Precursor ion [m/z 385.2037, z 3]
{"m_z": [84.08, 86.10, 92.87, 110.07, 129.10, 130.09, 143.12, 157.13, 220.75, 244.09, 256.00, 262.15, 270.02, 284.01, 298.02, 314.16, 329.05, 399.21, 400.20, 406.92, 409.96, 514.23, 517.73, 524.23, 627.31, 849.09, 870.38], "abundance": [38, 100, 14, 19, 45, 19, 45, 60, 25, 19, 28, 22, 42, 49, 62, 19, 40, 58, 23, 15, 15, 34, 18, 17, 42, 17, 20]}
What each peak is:
| m/z | ion |
|---|---|
| 262.15 | y2 +SR |
| 399.21 | y3 +H |
| 514.23 | y4 +D |
| 627.31 | y5 +L |
| 314.16 | y5^2+ |
| 143.12 | a2 |
| 244.09 | int(AGD) |
| 86.10 | Imm-L/I |
| 110.07 | Imm-H |
First choice: VAIAGDLDHSR
Posterior probability: 90%
Formula: C48H80N16O17 | Calculated mass: 1152.5887 Da | Precursor mass error: +0.5 ppm | Matched intensity: 39% | Bonds covered: 4 of 10 | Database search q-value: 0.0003 | Organism: Streptococcus pneumoniae | Precursor neutral mass: 1152.589 Da

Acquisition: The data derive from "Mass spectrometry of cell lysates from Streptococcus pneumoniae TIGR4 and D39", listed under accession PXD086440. Species listed for the study: Streptococcus pneumoniae TIGR4 and Streptococcus pneumoniae D39. Experimental condition: strain: D39; genotype: wild type; material: cell lysate; extract: size-exclusion fractions 4-5, >10 kDa, SDS-PAGE band. Proteins were cut into peptides with trypsin. Instrument: Q Exactive HF; fragmentation: HCD.